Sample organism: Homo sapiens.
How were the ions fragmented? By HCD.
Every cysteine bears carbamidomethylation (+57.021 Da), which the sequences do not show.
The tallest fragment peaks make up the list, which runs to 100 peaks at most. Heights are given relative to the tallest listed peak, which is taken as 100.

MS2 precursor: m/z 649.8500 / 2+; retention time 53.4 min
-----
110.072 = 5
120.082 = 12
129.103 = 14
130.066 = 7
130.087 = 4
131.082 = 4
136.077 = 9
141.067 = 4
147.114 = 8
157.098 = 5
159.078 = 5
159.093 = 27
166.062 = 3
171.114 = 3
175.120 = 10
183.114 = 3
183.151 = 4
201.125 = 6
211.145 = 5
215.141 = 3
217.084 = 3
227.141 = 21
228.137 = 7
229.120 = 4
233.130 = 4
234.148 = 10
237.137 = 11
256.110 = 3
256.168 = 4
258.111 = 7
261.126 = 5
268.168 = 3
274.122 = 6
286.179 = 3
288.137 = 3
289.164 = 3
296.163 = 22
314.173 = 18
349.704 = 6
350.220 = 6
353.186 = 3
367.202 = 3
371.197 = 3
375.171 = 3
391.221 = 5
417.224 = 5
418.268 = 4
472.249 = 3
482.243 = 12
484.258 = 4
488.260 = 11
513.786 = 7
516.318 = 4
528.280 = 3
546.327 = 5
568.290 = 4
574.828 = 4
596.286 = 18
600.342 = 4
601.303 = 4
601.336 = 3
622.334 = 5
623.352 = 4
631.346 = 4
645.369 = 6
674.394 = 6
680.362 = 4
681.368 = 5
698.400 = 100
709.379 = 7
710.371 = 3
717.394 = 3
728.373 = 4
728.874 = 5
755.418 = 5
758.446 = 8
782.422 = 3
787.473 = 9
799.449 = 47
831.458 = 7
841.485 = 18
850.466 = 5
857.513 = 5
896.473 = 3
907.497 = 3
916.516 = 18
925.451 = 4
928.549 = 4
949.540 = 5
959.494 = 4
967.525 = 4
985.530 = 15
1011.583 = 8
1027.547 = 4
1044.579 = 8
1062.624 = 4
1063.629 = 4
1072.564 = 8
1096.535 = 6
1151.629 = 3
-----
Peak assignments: {"imm(W)": 159.093, "y1": 175.120, "int LS-H2O": 183.114, "int PI-CO": 183.151, "int LS": 201.125, "int PI": 211.145, "b2": 227.141, "int SW-H2O": 256.110, "int SW": 274.122, "a3": 286.179, "int WT": 288.137, "y2": 289.164, "b3-H2O": 296.163, "b3": 314.173, "y6^2+": 349.704, "int SWT": 375.171, "y7-H2O^2+": 391.221, "y3": 417.224, "b4-H2O": 482.243, "y8-H2O^2+": 484.258, "y4": 488.260, "b5": 601.303, "y6-NH3": 681.368, "y6": 698.400, "y7-NH3": 782.422, "y7": 799.449, "y8-H2O": 967.525, "y8": 985.530, "y9": 1072.564}
Candidate peptides:
  [Acetyl]-ALSWTPIAQNR: firm, 99%
Chemical formula: C58H91N17O17 | Theoretical neutral mass: 1297.6779 Da | Precursor mass error: +5.8 ppm | From protein: Proto-oncogene vav (VAV1, P15498) | Position in protein: 114-124